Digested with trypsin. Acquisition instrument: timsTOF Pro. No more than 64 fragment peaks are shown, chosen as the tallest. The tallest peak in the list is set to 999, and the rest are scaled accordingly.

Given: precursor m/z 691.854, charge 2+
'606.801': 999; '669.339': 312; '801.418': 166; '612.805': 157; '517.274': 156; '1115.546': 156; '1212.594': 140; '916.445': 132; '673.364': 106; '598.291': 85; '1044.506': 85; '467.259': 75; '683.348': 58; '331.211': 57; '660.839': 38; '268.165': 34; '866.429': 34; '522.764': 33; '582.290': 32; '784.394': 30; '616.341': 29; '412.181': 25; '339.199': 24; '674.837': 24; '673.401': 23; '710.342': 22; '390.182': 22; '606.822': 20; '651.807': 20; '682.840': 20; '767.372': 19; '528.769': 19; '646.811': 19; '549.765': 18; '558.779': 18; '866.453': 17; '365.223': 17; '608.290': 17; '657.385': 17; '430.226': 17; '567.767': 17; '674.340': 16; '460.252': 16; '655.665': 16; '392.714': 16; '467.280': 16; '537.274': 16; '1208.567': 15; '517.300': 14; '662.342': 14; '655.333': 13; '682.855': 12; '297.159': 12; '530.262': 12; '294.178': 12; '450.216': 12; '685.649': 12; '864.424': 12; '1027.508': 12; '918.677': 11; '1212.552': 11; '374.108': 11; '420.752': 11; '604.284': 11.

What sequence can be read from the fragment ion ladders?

Given a precursor m/z of 691.854 and a charge of 2+, the neutral mass equals 1381.693 Da.

y ladder, read from the C-terminal end, beginning with water plus a proton (19.018):
y 331.211: +312.193 = perhaps R + R
y 460.252: +129.041 = E
y 517.274: +57.022 = G
y 616.341: +99.067 = V
y 673.364: +57.023 = G
y 801.418: +128.054 = Q
y 916.445: +115.027 = D
y 1044.506: +128.061 = Q
y 1115.546: +71.040 = A
y 1212.594: +97.048 = P
From the final y ion to the whole peptide (MH+): 170.11 = tentatively A + V, or G + L/I, order unknown

b series read N-terminus first; origin at a proton (1.007):
b 268.165: +267.158 = an unresolved gap
b 339.199: +71.034 = A
b 467.259: +128.060 = Q
b 582.290: +115.031 = D
b 710.342: +128.052 = Q
b 767.372: +57.030 = G
b 866.429: +99.057 = V
b 1208.567: +342.138 = an unresolved gap
From: last b ion; to: whole peptide (MH+ - H2O); difference: 156.12 = R

Between the cleavages of b 1208.567 and y 331.211, by the precursor mass: 156.07 = tentatively G + V, order unknown

Putting the steps together: (170.11 Da)PAQDQGVGE(156.07 Da)R. This is not a full sequence.

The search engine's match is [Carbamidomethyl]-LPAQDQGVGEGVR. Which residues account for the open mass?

[Carbamidomethyl]-L accounts for the 170.11 gap (calc. 170.106).
GV accounts for the 156.07 gap (calc. 156.090).
Its calculated mass is 1381.695 Da, and the precursor gives 1381.693.

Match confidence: strong, 85%
Peak labels:
m/z 268.165: b2
m/z 331.211: y3
m/z 339.199: b3
m/z 412.181: int(PAQD)
m/z 450.216: y9-NH3++
m/z 460.252: y4
m/z 467.259: b4
m/z 517.274: y5
m/z 522.764: y10++
m/z 549.765: y11-NH3++
m/z 582.290: b5
m/z 598.291: y12-NH3++
m/z 606.801: y12++
m/z 616.341: y6
m/z 673.364: y7
m/z 682.855: precursor-H2O++
m/z 683.348: precursor-NH3++
m/z 710.342: b6
m/z 767.372: b7
m/z 784.394: y8-NH3
m/z 801.418: y8
m/z 866.429: b8
m/z 916.445: y9
m/z 1044.506: y10
m/z 1115.546: y11
m/z 1208.567: b12
m/z 1212.594: y12